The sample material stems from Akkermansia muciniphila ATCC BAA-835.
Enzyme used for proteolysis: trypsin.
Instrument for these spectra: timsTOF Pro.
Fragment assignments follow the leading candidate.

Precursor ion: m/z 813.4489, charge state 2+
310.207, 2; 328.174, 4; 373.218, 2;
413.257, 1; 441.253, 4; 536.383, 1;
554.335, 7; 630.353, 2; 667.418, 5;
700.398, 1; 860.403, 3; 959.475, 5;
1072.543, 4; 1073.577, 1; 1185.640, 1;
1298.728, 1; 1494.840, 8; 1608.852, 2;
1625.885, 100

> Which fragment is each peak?
373.218: y3, 630.353: y5, 860.403: y7, 959.475: y8, 1185.640: y10, 1298.728: y11, 1494.840: y13, 441.253: b4, 554.335: b5, 667.418: b6, 413.257: a4, 1625.885: precursor

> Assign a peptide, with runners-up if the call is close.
{"MPVLLIVDDEKPTR": 0.99}